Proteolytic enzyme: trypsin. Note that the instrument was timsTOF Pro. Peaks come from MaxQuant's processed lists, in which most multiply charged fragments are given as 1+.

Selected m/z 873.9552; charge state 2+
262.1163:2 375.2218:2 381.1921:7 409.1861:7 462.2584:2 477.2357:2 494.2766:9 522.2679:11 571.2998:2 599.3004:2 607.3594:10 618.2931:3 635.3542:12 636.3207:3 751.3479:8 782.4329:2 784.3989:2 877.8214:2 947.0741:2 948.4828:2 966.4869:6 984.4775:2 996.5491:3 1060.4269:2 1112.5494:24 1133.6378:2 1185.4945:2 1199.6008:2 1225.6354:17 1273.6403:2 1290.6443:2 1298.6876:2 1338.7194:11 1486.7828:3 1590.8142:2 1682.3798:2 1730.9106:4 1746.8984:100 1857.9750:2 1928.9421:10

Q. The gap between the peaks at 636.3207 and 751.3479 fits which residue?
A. The observed gap, 115.0272, agrees with the residue mass of aspartate (D), 115.0269.

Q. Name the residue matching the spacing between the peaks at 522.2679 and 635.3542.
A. The residue matching the gap of 113.0863 is leucine or isoleucine (L/I), residue mass 113.0841.

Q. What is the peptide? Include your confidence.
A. GFGFILFK(hib)DSSSVEK (0.90)

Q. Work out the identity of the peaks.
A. 375.2218: y3+ | 462.2584: y4+ | 636.3207: y6+ | 751.3479: y7+ | 1112.5494: y9+ | 1225.6354: y10+ | 1338.7194: y11+ | 262.1163: b3+ | 409.1861: b4+ | 522.2679: b5+ | 635.3542: b6+ | 782.4329: b7+ | 996.5491: b8+ | 381.1921: a4+ | 494.2766: a5+ | 607.3594: a6+ | 1746.8984: prec+ | 477.2357: internal FK(hib)D